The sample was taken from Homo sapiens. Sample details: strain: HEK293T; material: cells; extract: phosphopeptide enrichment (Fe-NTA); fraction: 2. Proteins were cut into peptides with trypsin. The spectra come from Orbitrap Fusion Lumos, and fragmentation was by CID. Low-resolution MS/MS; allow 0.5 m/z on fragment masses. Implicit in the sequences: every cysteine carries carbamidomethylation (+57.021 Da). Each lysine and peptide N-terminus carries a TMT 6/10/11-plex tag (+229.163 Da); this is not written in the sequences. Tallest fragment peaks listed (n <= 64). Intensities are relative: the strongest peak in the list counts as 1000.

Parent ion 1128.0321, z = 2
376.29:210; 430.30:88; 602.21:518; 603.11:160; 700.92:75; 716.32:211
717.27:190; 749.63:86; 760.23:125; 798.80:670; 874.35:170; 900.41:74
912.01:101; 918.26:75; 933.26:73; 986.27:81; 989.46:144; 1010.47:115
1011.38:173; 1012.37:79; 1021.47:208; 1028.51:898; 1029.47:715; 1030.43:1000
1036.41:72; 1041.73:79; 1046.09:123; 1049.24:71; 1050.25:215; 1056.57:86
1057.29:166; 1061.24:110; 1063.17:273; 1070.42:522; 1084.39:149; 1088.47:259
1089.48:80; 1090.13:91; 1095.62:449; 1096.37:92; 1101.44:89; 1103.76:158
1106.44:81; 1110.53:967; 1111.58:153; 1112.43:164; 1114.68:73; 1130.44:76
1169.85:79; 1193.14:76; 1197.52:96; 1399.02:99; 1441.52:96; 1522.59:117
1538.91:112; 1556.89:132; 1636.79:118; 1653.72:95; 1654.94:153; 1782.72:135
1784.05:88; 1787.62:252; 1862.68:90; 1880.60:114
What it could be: {"AEGDSAGTAGT[+79.9663]PGGTPAGDK": "good, 90%", "AEGDSAGTAGTPGGT[+79.9663]PAGDK": "speculative, 5%"}
The doubt is over which residue is modified.
Modified residues: phosphorylation on T11
Formula: C84[13C]8H150N23[15N]2O38P
Theoretical neutral mass: 2254.0520 Da
Precursor mass error: -1.1 ppm
Precursor neutral mass: 2254.050 Da
Stretches of unproven order: A1-E2, G3-D4, S5-A6, G7-T8, G10-T11, P12-G13, G14-T15, P16-D19
Marked peaks, taking the likeliest candidate:
1028.51 y_9
1029.47 y_9 13C
602.21 b_4
716.32 y_5
376.29 y_1
1011.38 y_9-NH3
874.35 y_7
603.11 b_4 13C
989.46 b_9
760.23 b_6
1010.47 y_9-H2O
1441.52 b_15-H3PO4
1653.72 y_16
430.30 b_2
1012.37 y_9-NH3 13C
918.26 b_8
900.41 b_8-H2O